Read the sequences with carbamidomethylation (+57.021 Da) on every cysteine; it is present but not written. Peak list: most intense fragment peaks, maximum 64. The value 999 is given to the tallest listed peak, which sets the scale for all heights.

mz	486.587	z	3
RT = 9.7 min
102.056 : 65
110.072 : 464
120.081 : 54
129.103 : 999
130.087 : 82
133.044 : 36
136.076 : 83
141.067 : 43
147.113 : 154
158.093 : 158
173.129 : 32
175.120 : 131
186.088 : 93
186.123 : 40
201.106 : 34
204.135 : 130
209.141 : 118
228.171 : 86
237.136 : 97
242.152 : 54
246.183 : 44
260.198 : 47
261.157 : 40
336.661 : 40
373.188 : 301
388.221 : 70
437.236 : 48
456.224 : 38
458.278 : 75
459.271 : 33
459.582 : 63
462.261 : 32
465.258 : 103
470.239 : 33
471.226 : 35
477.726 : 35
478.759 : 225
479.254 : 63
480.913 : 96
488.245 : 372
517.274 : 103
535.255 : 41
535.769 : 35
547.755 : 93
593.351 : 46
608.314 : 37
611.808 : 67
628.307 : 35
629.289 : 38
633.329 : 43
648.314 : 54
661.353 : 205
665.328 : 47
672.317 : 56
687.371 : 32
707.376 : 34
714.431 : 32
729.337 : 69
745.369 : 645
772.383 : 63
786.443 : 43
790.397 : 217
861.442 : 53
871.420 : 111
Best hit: KGEITGTVHM(+15.99)PSGK
Estimated probability: 99%
Modifications: oxidation on M10 | Elemental formula: C61H104N18O21S | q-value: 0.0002 | Protein's organism: Mus musculus | Measured neutral mass: 1456.739 Da | Stretches of unproven order: E3-T7, P11-S12
Identified fragments: y1-H2O 129.103; immonium H 110.072; y1 147.113; y2 204.135; precursor-CH4SO^3 465.258; precursor-NH3^3 480.913; y1-NH3 130.087; y4 388.221; immonium E 102.056; y6 672.317; y13^2 665.328; b8 786.443; y13-CH4SO^2 633.329; y5 535.255; b2 186.123; y6^2 336.661; y9-H2O^2 456.224; y6-CH4SO 608.314; b10^2 535.769; y12-NH3^2 628.307; b7 687.371

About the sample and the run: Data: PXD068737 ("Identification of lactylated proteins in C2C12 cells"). Origin (species): Mus musculus. The study examines a lactate-responsive subtype of mitochondria-derived vesicles in mouse C2C12 muscle cells. Cells treated with lactate were lysed and lactylated proteins were enriched by immunoprecipitation with an anti-lactyl-lysine antibody and identified by LC-MS/MS. A single immunoprecipitation run is deposited. Digestion: trypsin. Setup: Orbitrap Exploris 480, HCD.